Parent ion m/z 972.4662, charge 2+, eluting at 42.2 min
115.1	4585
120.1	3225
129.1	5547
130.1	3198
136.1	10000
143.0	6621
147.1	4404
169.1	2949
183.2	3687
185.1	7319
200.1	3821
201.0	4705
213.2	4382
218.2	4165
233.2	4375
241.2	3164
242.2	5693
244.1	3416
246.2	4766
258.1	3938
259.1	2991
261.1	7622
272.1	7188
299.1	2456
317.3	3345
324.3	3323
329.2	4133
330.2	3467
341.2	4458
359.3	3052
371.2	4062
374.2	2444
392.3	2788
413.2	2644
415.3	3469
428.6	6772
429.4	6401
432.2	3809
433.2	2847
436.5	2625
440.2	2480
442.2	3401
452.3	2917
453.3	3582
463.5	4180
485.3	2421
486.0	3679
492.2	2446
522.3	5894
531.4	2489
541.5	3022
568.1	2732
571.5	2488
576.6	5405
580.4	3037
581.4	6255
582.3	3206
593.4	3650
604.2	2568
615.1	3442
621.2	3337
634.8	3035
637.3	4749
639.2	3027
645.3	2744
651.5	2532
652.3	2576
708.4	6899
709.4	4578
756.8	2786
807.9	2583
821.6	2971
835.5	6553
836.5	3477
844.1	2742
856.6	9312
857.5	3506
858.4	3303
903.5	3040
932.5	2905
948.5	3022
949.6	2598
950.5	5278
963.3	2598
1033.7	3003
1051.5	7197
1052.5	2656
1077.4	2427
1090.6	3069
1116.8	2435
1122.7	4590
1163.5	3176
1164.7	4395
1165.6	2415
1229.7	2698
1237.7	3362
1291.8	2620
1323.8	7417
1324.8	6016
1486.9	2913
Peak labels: 147.1 y1 +K; 246.2 y2 +V; 359.3 y3 +L; 522.3 y4 +Y; 637.3 y5 +D; 821.6 y7 +IA; 950.5 y8 +E; 1051.5 y9 +T; 1122.7 y10 +A; 1323.8 y12 +SN; 1486.9 y13 +Y; 143.0 b2 +AA; 272.1 b3 +E; 621.2 b6 +EGY; 129.1 y1-H2O; 341.2 y3-H2O; 932.5 y8-H2O; 440.2 b5-H2O; 115.1 a2; 244.1 a3; 708.4 y6 or b7; 963.3 precursor-H2O^2+; 136.1 imm. Y; 1052.5 y9 13C; 1324.8 y12 13C
Proposed peptide: AAEEGYSNATEIADYLVK (prob. 0.99)
PTMs: none; Cleavages seen: 13 of 17; Measured neutral mass: 1942.918 Da; Order not fixed by the main ion series: E4-G5, S7-N8, I12-A13

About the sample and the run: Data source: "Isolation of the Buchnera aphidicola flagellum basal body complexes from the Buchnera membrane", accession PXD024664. Source species: Buchnera aphidicola str. APS (Acyrthosiphon pisum). Recorded for this sample: strain: APS (symbiont of Acyrthosiphon pisum); material: Buchnera cells isolated from pea aphids; host: Acyrthosiphon pisum line LSR1, 4th instar. Peptides were generated by digestion with trypsin. Instrument of acquisition: Orbitrap Fusion. The fragment scans are low resolution (about ±0.5 m/z).